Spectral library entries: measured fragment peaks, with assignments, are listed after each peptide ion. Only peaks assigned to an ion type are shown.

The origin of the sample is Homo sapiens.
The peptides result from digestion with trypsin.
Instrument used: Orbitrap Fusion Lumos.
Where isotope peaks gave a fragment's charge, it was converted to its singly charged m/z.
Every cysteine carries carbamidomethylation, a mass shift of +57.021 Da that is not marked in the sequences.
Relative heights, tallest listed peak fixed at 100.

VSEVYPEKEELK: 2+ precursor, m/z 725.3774
129.102 Th / 3 [y1-H2O]
130.086 Th / 1 [y1-NH3]
136.076 Th / 2 [immonium Y]
147.113 Th / 6 [y1]
169.097 Th / 2 [b2-H2O]
187.107 Th / 5 [b2]
217.082 Th / 2 [internal-SE]
260.197 Th / 4 [y2]
263.138 Th / 2 [internal-VY]
298.139 Th / 15 [b3-H2O]
316.149 Th / 23 [b3]
387.223 Th / 6 [a4]
415.216 Th / 9 [b4]
436.736 Th / 2 [y7²⁺]
479.212 Th / 2 [internal-SEVY]
560.269 Th / 2 [b5-H2O]
613.282 Th / 2 [internal-PEKEE]
623.321 Th / 2 [y10-H2O²⁺]
632.323 Th / 2 [y10²⁺]
646.379 Th / 2 [y5]
854.455 Th / 1 [y7-H2O]
872.471 Th / 71 [y7]
1035.535 Th / 44 [y8]
1134.602 Th / 10 [y9]
1190.552 Th / 5 [b10]
1263.652 Th / 2 [y10]
1350.677 Th / 16 [y11]
1449.749 Th / 100 [p]
Confidence: 0.99